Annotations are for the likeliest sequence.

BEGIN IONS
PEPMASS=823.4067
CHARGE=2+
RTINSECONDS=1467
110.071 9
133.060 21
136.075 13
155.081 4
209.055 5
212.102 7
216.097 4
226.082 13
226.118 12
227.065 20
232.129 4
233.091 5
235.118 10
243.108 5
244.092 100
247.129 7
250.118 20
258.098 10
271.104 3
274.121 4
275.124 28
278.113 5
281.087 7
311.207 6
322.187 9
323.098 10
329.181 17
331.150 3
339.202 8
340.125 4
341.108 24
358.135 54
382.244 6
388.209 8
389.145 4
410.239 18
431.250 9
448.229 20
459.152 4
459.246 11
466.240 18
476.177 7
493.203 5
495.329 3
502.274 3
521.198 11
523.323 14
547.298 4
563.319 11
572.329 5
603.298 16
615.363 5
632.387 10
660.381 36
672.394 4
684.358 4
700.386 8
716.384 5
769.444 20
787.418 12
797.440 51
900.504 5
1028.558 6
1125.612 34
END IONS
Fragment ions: 110.071 Imm-H; 136.075 Imm-Y; 155.081 int PG; 212.102 int PN; 216.097 a2; 226.082 b2-H2O; 226.118 int PGA; 227.065 b2-NH3; 232.129 y2; 235.118 int HP; 243.108 int QN; 244.092 b2; 247.129 int HH-CO; 250.118 int NY-CO; 275.124 int HH; 278.113 int NY; 322.187 int AIH; 329.181 y3; 339.202 int PGAI; 340.125 b3-H2O; 341.108 b3-NH3; 358.135 b3; 388.209 int IHH; 410.239 int PGAIA; 448.229 y4-H2O; 459.246 int AIHH; 466.240 y4; 493.203 a4; 521.198 b4; 523.323 int PGAIAI; 603.298 y5; 716.384 y6; 787.418 y7; 900.504 y8; 1028.558 y10; 1125.612 y11
Best candidate: DQNYPGAIAIHHPNV, probability 99%
Mods: none
Formula: C73H108N22O22
Calculated monoisotopic mass: 1644.8009 Da
Error: -1.2 ppm
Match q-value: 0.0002
From protein: Protease 1 (P15636)
Residues whose order the peaks leave open: D1-Q2, G6-A7, N14-V15

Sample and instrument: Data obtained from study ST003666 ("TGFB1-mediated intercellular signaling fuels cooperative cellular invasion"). The sample analysed here came from Homo sapiens. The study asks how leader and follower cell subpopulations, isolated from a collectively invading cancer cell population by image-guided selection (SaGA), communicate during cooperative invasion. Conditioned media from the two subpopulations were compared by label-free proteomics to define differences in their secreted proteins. Sample conditions: material: conditioned medium; strain: leader subpopulation. The digestion used trypsin. Acquisition: HCD on Thermo Orbitrap Fusion Lumos Tribrid.